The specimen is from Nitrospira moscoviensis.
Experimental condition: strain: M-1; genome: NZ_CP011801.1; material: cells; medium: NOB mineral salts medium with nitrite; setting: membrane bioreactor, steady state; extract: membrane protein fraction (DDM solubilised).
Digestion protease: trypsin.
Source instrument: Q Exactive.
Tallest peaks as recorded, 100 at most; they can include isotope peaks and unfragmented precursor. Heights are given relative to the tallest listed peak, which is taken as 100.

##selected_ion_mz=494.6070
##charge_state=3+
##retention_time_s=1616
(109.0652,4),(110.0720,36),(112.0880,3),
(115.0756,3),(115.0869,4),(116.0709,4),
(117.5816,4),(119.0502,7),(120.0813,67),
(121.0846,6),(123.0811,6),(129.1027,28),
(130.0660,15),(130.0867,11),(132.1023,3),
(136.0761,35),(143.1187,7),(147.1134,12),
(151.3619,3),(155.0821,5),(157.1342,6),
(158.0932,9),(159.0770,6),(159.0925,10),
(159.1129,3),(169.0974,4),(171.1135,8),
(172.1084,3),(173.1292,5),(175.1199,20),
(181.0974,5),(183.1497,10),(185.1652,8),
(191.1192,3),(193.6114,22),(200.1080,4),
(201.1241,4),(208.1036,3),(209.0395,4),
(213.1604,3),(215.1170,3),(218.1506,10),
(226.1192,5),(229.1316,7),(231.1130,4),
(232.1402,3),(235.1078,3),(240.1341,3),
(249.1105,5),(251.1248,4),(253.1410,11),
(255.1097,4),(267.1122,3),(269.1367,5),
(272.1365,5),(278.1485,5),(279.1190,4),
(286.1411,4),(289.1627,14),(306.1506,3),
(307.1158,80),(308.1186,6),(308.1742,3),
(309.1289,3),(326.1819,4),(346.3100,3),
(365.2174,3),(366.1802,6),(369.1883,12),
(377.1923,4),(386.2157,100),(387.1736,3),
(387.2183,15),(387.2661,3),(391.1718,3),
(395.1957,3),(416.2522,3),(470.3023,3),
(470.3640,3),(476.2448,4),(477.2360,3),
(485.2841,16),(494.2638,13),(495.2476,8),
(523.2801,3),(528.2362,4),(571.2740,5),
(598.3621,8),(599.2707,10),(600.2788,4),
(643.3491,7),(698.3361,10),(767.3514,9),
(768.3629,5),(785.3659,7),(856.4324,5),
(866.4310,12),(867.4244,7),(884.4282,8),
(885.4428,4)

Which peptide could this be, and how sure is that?
* FGWHAVSVIVPGGR (0.99)

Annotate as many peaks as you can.
110.0720,H immonium
112.0880,R-NH3 immonium
120.0813,F immonium
121.0846,F immonium isotope
143.1187,AV-CO internal
155.0821,PG internal
158.0932,y1-NH3
159.0925,W immonium
171.1135,AV internal
175.1199,y1
185.1652,VI-CO internal
193.6114,y4++
213.1604,VI internal
215.1170,y2-NH3
232.1402,y2
272.1365,y3-NH3
289.1627,y3
308.1742,HAV internal
369.1883,y4-NH3
386.2157,y4
387.2183,y4 isotope
391.1718,b3
485.2841,y5
528.2362,b4
571.2740,a5
598.3621,y6
599.2707,b5
600.2788,b5 isotope
698.3361,b6
767.3514,b7-H2O
785.3659,b7
866.4310,b8-H2O
884.4282,b8

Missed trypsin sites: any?
It has none.